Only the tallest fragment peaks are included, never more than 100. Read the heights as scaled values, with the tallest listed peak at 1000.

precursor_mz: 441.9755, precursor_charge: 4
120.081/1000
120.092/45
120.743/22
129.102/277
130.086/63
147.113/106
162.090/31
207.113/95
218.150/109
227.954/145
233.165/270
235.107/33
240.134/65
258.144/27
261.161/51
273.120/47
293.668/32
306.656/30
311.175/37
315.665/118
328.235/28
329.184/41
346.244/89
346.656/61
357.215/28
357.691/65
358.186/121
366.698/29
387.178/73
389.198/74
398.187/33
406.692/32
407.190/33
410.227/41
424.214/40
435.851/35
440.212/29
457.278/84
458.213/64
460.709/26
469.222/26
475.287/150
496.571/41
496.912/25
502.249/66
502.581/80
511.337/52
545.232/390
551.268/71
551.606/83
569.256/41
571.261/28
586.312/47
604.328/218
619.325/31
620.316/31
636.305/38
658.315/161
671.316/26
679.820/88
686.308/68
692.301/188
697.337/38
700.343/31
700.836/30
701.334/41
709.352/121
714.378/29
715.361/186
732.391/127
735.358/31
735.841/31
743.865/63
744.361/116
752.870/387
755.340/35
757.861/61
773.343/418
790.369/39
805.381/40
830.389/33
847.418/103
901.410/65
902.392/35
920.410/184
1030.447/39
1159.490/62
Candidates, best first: {"IFSGREDLDQEEKAK": "very strong, 99%"}
Chemical formula: C75H121N21O28 | Intensity explained: 59% | Bond coverage: 11 of 14 | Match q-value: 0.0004 | Measured neutral mass: 1763.873 Da | Stretches of unproven order: G4-D7
Ion assignments:
147.11	y1
218.15	y2
346.24	y3
475.29	y4
604.33	y5
732.39	y6
366.70	y6^2
847.42	y7
424.21	y7^2
709.35	y12^2
752.87	y13^2
502.25	y13^3
551.27	y14^3
261.16	b2
805.38	b7
129.10	y1-18
130.09	y1-17
328.24	y3-18
457.28	y4-18
586.31	y5-18
293.67	y5-18^2
714.38	y6-18
715.36	y6-17
357.69	y6-18^2
358.19	y6-17^2
830.39	y7-17
700.34	y12-18^2
700.84	y12-17^2
743.87	y13-18^2
744.36	y13-17^2
233.17	a2
207.11	int FS-28
235.11	int FS
240.13	int EK-18
258.14	int EK
329.18	int EKA
120.08	imm F
502.58	y13^3 iso1
551.61	y14^3 iso1
701.33	y12-17^2 iso1

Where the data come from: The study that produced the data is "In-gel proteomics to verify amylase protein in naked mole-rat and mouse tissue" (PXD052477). Species listed for the study: Mus musculus and Heterocephalus glaber. Experimental condition: extract: in-gel tryptic digest. For digestion, trypsin was used. The mass spectrometer used was Orbitrap Exploris 480, with HCD as the fragmentation method.